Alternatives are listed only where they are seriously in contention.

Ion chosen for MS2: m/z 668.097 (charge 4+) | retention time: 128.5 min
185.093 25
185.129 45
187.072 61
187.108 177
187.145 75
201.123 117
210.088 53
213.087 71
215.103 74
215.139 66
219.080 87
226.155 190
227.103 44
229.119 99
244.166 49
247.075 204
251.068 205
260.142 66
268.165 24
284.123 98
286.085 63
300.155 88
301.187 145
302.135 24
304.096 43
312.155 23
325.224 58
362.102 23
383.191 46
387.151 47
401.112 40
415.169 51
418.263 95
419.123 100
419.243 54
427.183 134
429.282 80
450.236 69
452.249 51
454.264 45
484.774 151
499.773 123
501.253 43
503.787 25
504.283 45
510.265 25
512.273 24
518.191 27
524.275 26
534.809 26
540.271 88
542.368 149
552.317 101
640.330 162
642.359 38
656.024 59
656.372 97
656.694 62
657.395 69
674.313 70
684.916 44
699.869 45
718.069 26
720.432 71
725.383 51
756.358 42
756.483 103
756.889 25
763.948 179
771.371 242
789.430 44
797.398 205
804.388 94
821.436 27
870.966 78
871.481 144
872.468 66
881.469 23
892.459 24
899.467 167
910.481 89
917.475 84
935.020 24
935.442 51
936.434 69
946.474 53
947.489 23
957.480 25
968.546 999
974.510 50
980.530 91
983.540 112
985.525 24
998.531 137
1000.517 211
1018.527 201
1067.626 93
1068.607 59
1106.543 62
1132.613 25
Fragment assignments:
968.546 y9
226.155 y2-H2O
640.330 int. PKVEGE
484.774 y9^2
542.368 y5
301.187 y3
871.481 y8
427.183 int. PDVD
983.540 y18^2
419.123 b4
284.123 int. DVS-H2O
1067.626 y10
540.271 int. PDVDI
429.282 y4
870.966 y16^2
657.395 y6
286.085 b3-H2O
656.024 y18^3
325.224 int. VPK
244.166 y2
454.264 int. PKVE
789.430 y22^3
304.096 b3
401.112 b4-H2O
518.191 b5
821.436 y15^2
718.069 y20^3
935.020 y17^2
302.135 int. DVS
312.155 int. VPD
362.102 int. DMD
Likeliest peptide: GDMDVSVPKVEGEMKVPDVDIKGPK
Confidence: very strong
Mods: none
Calculated monoisotopic mass: 2668.3452 Da
Matched intensity: 39%
Bond coverage: 15 of 24
Observed mass: 2668.359 Da

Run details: Material from Homo sapiens was analysed. Recorded for this sample: material: colon mucosa biopsy; clinical group: rheumatoid arthritis, gastrointestinal healthy; method: label-free LC-MS/MS, Q Exactive Plus, positive DDA. The peptides come from proteins digested with trypsin. The method of fragmentation was HCD.